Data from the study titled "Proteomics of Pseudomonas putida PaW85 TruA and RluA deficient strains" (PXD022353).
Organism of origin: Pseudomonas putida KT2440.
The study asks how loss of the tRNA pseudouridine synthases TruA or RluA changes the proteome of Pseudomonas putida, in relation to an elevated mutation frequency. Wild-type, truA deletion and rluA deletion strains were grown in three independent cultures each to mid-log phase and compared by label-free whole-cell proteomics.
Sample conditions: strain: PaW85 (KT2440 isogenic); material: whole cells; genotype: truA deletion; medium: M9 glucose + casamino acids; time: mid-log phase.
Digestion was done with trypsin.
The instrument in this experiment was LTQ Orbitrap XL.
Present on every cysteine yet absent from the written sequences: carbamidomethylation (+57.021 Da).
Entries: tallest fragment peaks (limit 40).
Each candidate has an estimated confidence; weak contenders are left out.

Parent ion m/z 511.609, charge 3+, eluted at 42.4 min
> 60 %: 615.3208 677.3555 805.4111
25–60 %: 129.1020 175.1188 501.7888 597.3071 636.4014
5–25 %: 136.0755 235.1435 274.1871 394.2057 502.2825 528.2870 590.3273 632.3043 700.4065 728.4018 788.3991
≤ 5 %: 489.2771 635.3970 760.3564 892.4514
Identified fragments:
175.1188 → y1
274.1871 → y2
394.2057 → y7-H2O++
489.2771 → y4
528.2870 → b6
590.3273 → y5
597.3071 → b7-H2O
615.3208 → b7
677.3555 → y6
700.4065 → a8
728.4018 → b8
805.4111 → y7
Best match: RVSGAGSIQSTNTVR, probability 0.99
Molecular formula: C61H109N23O23
Bond coverage: 8 of 14
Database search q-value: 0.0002
Source protein: Lipoprotein (PP_5710, A0A140FWR3)
Protein positions: 127-141
Taxon: Pseudomonas putida
Neutral mass: 1531.805 Da
Order taken from the database: R1-G6, N12-T13